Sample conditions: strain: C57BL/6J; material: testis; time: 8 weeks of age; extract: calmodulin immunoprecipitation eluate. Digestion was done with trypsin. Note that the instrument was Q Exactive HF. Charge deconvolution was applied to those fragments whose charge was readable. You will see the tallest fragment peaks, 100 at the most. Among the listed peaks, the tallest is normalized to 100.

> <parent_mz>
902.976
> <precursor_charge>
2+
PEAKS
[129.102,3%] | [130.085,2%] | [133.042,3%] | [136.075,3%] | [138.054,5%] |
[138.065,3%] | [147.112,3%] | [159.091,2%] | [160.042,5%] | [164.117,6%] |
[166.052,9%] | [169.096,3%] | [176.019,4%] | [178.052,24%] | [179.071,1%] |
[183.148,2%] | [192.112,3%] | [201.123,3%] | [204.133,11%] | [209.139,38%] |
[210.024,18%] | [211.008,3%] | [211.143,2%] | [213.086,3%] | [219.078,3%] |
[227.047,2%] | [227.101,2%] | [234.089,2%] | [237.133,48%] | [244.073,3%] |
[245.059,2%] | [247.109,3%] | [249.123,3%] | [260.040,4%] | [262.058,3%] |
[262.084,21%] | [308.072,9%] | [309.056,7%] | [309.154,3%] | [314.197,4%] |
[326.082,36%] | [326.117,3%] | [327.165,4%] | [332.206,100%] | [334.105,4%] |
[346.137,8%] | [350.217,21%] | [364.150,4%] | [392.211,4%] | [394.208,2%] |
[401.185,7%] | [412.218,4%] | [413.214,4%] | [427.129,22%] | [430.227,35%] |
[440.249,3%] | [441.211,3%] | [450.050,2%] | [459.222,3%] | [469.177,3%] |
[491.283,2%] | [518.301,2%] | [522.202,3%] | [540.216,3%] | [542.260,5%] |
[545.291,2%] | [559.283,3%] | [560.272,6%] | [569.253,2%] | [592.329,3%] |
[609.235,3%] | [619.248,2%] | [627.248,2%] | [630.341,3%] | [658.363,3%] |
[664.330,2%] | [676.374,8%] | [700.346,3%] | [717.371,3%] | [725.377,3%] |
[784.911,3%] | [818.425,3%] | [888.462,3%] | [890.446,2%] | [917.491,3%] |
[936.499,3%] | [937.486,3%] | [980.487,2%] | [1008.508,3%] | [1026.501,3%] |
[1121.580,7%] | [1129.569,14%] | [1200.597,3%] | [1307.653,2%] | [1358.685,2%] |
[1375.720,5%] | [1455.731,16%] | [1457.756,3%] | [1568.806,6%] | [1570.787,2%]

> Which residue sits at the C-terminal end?
Lysine [K].

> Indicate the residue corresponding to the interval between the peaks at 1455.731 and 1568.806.
The match is leucine or isoleucine (L/I): gap 113.075, residue mass 113.084.

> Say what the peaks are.
129.102 y1-H2O; 130.085 y1-NH3; 147.112 y1; 169.096 int(PA); 183.148 int(LP-CO); 201.123 int(VT); 204.133 y2; 209.139 a2; 211.143 int(LP); 213.086 int(PD); 227.101 int(PE); 237.133 b2; 327.165 int(PASA); 332.206 b3-H2O; 350.217 b3; 412.218 y4-H2O; 430.227 y4; 518.301 b5; 630.341 y6; 658.363 b7-H2O; 676.374 b7; 700.346 y7-NH3; 717.371 y7; 784.911 y16^2; 818.425 y8; 888.462 b9; 917.491 y9; 1129.569 y11; 1200.597 y12; 1358.685 y14; 1375.720 b14; 1455.731 y15; 1568.806 y16

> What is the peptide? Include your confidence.
HVLPASAPDVTSSLPEGK, 99%